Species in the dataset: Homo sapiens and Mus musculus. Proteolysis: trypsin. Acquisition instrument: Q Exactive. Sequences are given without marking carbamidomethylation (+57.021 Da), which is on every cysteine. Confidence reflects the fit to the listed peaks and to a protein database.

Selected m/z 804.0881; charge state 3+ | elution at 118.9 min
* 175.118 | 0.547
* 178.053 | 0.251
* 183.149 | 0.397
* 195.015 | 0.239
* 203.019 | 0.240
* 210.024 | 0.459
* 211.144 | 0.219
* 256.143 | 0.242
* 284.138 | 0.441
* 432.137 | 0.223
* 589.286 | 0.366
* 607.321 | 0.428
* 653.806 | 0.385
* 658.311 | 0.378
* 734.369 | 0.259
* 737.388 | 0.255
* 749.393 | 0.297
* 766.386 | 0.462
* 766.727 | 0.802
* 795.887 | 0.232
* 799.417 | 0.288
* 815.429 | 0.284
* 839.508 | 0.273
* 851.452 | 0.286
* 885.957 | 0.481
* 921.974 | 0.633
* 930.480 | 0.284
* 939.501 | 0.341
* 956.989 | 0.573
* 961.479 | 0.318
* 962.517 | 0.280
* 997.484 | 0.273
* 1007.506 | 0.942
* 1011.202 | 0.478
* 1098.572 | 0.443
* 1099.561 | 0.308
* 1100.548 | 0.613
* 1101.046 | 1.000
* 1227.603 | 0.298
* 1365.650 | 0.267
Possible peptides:
#1 IPWTAASSQLKEHFAQFGHVR, strong, 90%
Elemental formula: C111H164N32O29; Calculated monoisotopic mass: 2409.2342 Da; Share of listed intensity explained: 43%; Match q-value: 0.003; From protein: SRA stem-loop-interacting RNA-binding protein, mitochondrial (SLIRP, Q9GZT3); Protein positions: 26-46; Taxon: Homo sapiens
Peak labels: 175.118 = y1 +R, 1098.572 = y9, 1227.603 = y10 +E, 885.957 = y15++, 956.989 = y17++ +AA, 1007.506 = y18++ +T, 1100.548 = y19++ +W, 766.386 = y20+++ +P, 211.144 = b2 +IP, 183.149 = a2, 766.727 = y20+++ M+1, 1101.046 = y19++ M+1